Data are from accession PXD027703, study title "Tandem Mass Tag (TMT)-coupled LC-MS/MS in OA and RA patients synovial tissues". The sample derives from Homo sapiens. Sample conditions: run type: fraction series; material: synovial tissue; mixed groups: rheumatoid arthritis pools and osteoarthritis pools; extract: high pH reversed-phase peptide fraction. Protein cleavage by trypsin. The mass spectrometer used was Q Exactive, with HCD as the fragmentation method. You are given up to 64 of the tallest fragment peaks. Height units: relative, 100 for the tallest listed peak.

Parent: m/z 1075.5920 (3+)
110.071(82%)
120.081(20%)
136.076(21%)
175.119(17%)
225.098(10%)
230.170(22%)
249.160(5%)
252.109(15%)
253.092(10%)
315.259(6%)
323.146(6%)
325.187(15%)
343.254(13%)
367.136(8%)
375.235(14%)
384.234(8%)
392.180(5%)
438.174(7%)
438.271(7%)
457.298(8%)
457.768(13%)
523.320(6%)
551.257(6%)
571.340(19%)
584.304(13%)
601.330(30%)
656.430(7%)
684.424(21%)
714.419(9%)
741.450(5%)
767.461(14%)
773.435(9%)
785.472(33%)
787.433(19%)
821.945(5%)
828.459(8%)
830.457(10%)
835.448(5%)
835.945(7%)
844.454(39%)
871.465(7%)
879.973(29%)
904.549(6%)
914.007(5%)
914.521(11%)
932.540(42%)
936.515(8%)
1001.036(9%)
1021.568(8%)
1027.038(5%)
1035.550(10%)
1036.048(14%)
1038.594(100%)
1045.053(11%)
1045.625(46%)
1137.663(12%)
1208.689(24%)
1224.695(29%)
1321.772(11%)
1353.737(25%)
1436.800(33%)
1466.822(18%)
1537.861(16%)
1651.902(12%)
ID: [TMT6plex]-LNNLTFLYLDHNALESVPLNLPESLR (confidence 99%)
Chemical formula: C144[13C]4H235N36[15N]O43
Calculated monoisotopic mass: 3223.7444 Da
Error: +3.0 ppm
Share of listed intensity explained: 91%
Cleavages seen: 22 of 25
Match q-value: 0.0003
Species: Homo sapiens
Order not shown by the fragments: P18-L19, P22-E23, S24-L25
Annotation:
175.119,y1+
375.235,y3+
601.330,y5+
714.419,y6+
828.459,y7+
1038.594,y9+
1137.663,y10+
1224.695,y11+
1353.737,y12+
1466.822,y13+
1537.861,y14+
1651.902,y15+
343.254,b1+
457.298,b2+
571.340,b3+
684.424,b4+
785.472,b5+
932.540,b6+
1045.625,b7+
1208.689,b8+
1321.772,b9+
1436.800,b10+
787.433,b11++
844.454,b12++
879.973,b13++
936.515,b14++
1001.036,b15++
584.304,y5-NH3+
1021.568,y9-NH3+
767.461,b5-H2O+
835.448,b12-H2O++
835.945,b12-NH3++
871.465,b13-NH3++
1035.550,b16-H2O++
1036.048,b16-NH3++
315.259,a1+
656.430,a4+
904.549,a6+
225.098,int(DH-CO)
252.109,int(HN)
253.092,int(DH)
323.146,int(HNA)
325.187,int(PLN)
367.136,int(DHN)
392.180,int(YLD)
438.174,int(DHNA)
438.271,int(PLNL)
110.071,imm(H)
120.081,imm(F)
136.076,imm(Y)
230.170,tag ion